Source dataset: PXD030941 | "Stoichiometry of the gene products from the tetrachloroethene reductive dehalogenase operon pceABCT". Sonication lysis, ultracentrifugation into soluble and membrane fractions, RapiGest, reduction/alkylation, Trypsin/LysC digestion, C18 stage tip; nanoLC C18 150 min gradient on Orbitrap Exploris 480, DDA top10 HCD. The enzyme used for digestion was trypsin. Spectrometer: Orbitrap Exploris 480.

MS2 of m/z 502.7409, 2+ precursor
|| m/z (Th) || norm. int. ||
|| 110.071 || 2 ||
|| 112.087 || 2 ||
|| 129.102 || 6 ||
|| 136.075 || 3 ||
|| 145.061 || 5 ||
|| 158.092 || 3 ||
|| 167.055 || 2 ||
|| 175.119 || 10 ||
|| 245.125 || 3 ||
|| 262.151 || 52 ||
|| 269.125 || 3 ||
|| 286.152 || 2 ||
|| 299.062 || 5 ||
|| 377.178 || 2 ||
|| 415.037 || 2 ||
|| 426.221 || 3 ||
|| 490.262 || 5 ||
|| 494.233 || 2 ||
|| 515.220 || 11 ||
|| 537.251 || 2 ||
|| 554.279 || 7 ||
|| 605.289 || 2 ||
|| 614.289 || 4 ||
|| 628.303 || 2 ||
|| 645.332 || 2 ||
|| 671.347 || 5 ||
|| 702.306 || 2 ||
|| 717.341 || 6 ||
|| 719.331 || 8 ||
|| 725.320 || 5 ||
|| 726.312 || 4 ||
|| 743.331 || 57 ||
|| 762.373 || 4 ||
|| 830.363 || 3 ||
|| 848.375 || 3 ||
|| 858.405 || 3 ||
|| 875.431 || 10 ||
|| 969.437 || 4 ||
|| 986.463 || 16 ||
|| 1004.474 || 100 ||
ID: ERNDLDSR
Conf.: 0.99
Close rivals: none
Modified residues: none
Chemical formula: C38H65N15O17
Calculated monoisotopic mass: 1003.4683 Da
Precursor mass error: -1.0 ppm
Share of listed intensity explained: 78%
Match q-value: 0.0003
Interpreted peaks:
precursor	1004.474
b6	743.331
y2	262.151
b4	515.220
y7	875.431
y1	175.119
y6	719.331
y4	490.262
b6-18	725.320
b6-17	726.312
y7-17	858.405
y1-17	158.092
b7	830.363
b2-17	269.125
y2-17	245.125
b5	628.303
y5	605.289
y3	377.178
immonium R-17	112.087
precursor-17^2	494.233
b2	286.152
y6-17	702.306